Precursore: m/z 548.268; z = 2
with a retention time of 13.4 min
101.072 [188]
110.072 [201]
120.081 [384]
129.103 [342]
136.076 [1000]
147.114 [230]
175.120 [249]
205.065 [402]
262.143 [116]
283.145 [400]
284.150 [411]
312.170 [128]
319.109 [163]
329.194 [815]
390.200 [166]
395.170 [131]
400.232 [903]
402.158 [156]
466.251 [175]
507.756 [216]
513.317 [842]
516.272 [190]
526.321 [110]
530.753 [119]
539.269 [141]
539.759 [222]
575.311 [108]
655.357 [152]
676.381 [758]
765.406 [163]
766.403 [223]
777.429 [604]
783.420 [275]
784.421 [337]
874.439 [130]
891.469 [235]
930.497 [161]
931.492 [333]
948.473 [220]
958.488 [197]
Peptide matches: {"M[+15.9949]GNTYIAPGR": "near certain, 99%"}
Mods: oxidation on M1
Chemical formula: C46H74N14O15S
Matched intensity: 55%
Bond coverage: 7 of 9
From protein: TldD protein (SAMN02745219_01738, A0A1M6GHM3)
Protein positions: 345-354
Observed mass: 1094.521 Da
Order not fixed by the main ion series: M1-G2, P8-G9
Peak identities: 136.076 immonium Y | 175.120 y1 | 205.065 b2 | 312.170 y3-NH3 | 319.109 b3 | 329.194 y3 | 400.232 y4 | 513.317 y5 | 516.272 precursor-CH4SO²⁺ | 539.269 precursor-H2O²⁺ | 539.759 precursor-NH3²⁺ | 676.381 y6 | 777.429 y7 | 874.439 y8-NH3 | 891.469 y8

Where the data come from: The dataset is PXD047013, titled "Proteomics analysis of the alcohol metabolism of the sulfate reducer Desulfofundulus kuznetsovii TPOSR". Sampled organism(s): Desulfofundulus sp. TPOSR. Conditions of this sample: strain: TPOSR (DSM 110707); genome: GCF_011393055.1; material: cells; treatment: lactate (20 mM) as electron donor; time: mid-exponential phase. The proteins had been digested by trypsin. These are HCD spectra acquired on Orbitrap Exploris 480.